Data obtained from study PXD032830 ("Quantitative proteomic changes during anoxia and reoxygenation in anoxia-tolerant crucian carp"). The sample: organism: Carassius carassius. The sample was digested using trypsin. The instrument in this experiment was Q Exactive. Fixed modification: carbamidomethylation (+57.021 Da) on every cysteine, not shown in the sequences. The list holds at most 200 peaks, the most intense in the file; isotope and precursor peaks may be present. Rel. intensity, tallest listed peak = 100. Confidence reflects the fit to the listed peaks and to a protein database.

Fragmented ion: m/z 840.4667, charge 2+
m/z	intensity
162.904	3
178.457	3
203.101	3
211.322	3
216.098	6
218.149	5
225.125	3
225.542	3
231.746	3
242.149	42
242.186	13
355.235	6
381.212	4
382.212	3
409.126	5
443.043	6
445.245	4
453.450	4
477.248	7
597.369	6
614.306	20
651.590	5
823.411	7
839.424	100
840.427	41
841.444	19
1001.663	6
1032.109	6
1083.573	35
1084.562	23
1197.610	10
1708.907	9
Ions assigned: 218.15 y2 +AK | 477.25 y4 +CV | 614.31 y5 +H | 1083.57 y10 | 1197.61 y11 +N | 242.15 b2 +LQ | 355.24 b3 +L | 597.37 b5 +KN | 225.13 b2-NH3 | 242.19 int. LK
Rank 1: LQLKNPSATIHCVAK, 99%
Calculated monoisotopic mass: 1678.9189 Da | Explained intensity: 36%